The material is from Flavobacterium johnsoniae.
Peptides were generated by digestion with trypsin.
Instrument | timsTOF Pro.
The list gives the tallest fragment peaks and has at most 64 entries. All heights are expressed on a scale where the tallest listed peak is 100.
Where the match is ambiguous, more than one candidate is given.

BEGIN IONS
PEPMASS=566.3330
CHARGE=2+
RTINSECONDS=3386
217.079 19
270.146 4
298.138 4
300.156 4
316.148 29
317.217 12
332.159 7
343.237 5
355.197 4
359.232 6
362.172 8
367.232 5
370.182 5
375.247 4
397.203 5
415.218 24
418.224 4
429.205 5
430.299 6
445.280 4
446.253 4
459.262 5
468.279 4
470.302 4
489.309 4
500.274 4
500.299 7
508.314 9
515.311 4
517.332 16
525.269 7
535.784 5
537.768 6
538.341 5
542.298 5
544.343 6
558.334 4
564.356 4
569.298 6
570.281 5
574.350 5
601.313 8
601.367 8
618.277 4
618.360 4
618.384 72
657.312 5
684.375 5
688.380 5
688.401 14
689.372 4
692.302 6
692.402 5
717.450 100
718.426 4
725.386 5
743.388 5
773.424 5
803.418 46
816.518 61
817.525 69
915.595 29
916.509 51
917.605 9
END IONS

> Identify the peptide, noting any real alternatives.
SEVVVTSLGIK
Confidence: 0.99

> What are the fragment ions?
317.217 -> y3; 430.299 -> y4; 517.332 -> y5; 618.384 -> y6; 717.450 -> y7; 359.232 -> y7^2; 816.518 -> y8; 915.595 -> y9; 217.079 -> b2; 316.148 -> b3; 415.218 -> b4; 500.299 -> y5-NH3; 601.367 -> y6-NH3; 298.138 -> b3-H2O; 397.203 -> b4-H2O